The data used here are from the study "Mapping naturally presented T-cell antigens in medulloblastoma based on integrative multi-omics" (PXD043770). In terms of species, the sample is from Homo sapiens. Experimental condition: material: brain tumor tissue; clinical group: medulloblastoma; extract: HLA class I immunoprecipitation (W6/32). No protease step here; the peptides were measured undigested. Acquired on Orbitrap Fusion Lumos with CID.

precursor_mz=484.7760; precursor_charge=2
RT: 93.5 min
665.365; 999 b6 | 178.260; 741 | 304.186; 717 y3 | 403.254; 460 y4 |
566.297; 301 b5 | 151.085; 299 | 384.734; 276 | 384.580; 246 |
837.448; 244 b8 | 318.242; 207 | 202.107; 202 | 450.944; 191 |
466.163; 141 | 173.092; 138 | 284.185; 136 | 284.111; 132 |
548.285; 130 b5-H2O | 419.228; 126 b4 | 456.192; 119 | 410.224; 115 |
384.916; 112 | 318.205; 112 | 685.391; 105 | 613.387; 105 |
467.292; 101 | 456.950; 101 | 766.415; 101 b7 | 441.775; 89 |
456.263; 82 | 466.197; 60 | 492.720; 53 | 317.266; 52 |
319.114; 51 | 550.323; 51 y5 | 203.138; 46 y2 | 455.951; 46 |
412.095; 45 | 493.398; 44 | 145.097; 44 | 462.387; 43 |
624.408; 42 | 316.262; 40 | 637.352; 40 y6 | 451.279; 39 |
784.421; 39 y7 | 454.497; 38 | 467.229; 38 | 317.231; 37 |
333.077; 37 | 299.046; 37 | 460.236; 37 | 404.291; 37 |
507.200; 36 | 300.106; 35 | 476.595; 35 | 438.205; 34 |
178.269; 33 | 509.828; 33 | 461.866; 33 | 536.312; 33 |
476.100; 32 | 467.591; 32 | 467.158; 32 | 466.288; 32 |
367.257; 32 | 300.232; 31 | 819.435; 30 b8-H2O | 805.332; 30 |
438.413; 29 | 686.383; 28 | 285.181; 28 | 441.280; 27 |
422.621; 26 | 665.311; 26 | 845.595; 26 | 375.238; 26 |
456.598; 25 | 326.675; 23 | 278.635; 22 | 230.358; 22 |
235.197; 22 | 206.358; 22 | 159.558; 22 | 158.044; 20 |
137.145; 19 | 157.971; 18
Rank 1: ALFSFVTAL, confident
Molecular formula: C48H73N9O12; Mass error: -0.4 ppm; Bonds covered: 7 of 8; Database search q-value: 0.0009; From protein: Protein tweety homolog 3 (TTYH3, Q9C0H2); Protein's organism: Homo sapiens; Precursor neutral mass: 967.537 Da; Residues the ladder does not order: A1-L2